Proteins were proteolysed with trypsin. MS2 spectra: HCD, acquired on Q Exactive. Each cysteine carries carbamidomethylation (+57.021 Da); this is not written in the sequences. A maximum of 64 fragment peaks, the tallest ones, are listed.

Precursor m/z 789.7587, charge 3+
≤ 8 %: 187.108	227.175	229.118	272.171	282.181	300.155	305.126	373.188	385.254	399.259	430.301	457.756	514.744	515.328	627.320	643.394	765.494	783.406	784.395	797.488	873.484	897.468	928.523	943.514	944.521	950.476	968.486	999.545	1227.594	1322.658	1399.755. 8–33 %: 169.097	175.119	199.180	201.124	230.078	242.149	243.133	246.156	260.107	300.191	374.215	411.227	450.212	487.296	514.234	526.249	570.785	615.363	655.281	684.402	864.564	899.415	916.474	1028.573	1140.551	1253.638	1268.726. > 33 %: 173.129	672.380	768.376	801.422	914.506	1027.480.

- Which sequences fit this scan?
  TVPALEDELMQLILEGQIQAR - 99%

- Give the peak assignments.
  175.12 [y1+] | 246.16 [y2+] | 374.22 [y3+] | 487.30 [y4+] | 615.36 [y5+] | 672.38 [y6+] | 801.42 [y7+] | 914.51 [y8+] | 457.76 [y8++] | 1268.73 [y11+] | 201.12 [b2+] | 968.49 [b9+] | 1227.59 [b11+] | 783.41 [y7-H2O+] | 784.40 [y7-NH3+] | 950.48 [b9-H2O+] | 1322.66 [b12-H2O+] | 173.13 [a2+] | 169.10 [internal PA] | 199.18 [internal LI-CO] | 227.18 [internal LI] | 242.15 [internal QL] | 243.13 [internal LE] | 260.11 [internal MQ] | 282.18 [internal PAL] | 300.16 [internal LEG] | 373.19 [internal LMQ] | 411.23 [internal PALE] | 526.25 [internal PALED]

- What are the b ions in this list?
  b2, b9 and b11.

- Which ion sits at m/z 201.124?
  m/z 201.124 is due to b2+, that is, the first 2 residues (TV), charge 1+.